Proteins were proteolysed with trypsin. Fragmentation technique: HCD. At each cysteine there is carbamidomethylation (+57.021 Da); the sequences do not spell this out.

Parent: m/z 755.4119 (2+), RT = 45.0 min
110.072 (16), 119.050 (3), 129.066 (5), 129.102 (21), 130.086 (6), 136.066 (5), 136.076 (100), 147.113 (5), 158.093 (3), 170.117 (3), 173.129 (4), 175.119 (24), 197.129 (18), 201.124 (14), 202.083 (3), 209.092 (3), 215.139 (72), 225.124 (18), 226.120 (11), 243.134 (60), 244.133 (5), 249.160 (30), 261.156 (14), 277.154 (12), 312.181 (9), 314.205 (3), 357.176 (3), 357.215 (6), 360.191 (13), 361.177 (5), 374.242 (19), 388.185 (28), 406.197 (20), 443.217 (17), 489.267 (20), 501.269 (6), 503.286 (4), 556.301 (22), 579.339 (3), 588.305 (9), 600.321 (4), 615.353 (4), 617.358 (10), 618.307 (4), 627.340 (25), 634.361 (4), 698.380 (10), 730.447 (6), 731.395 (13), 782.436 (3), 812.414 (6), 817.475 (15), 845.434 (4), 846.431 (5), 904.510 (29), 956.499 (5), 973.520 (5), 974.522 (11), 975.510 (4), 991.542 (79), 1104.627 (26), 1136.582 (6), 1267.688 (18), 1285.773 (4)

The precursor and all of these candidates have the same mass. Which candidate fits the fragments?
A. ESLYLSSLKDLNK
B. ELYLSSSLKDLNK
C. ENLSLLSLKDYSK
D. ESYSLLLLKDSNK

B = ELYLSSSLKDLNK. How many b and y ions does each candidate match? 9 for A, 14 for B, 2 for C and 3 for D.

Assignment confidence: 0.99
Peak assignments:
129.10	y1-H2O
130.09	y1-NH3
136.08	Y immonium
147.11	y1
173.13	internal-LS-CO
201.12	internal-LS
215.14	a2
225.12	b2-H2O
243.13	b2
249.16	internal-LY-CO
261.16	y2
277.15	internal-LY
357.22	y3-NH3
374.24	y3
388.19	b3-H2O
406.20	b3
489.27	y4
501.27	b4-H2O
588.31	b5-H2O
617.36	y5
730.45	y6
817.48	y7
904.51	y8
974.52	y9-NH3
991.54	y9
1104.63	y10
1136.58	b10
1267.69	y11